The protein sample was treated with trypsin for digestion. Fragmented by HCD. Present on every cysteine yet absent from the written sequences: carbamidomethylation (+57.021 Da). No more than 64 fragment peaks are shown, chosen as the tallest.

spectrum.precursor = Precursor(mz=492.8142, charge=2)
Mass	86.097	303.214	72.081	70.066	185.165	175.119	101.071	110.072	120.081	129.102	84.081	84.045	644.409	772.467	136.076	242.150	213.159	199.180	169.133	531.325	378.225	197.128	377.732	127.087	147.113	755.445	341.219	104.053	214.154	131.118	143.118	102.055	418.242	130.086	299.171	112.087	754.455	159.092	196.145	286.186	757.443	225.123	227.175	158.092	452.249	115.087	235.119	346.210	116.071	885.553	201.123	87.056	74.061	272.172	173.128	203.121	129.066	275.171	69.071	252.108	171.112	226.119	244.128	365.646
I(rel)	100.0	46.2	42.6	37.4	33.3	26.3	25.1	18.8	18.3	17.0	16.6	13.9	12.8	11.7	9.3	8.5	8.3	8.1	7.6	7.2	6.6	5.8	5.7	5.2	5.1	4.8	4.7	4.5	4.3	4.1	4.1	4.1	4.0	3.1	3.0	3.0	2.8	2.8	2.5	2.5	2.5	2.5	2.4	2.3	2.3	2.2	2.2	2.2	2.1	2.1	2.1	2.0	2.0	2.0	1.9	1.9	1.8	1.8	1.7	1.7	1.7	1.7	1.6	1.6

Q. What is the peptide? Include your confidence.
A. VLQILDKR
Match confidence: 99%

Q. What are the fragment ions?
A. y1 175.12, y2 303.21, y3 418.24, y4 531.33, y5 644.41, y6 772.47, y7 885.55, b2 213.16, b3 341.22, y1-NH3 158.09, y2-NH3 286.19, y6-H2O 754.46, y6-NH3 755.45, y6-H2O 2+ 377.73, y6-NH3 2+ 378.23, a2 185.17, IL-CO internal 199.18, LQ-CO internal 214.15, IL internal 227.18, LQ internal 242.15, DK internal 244.13, imm V 72.08, imm Q-NH3 84.05, imm K-NH3 84.08, imm L/I 86.10, imm Q 101.07, imm R-NH3 112.09

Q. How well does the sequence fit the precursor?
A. The error is +1.1 ppm relative to the theoretical m/z of 492.8137.

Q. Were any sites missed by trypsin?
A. Count: 1. Location: after K7.

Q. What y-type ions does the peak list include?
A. y1, y2, y3, y4, y5, y6 and y7.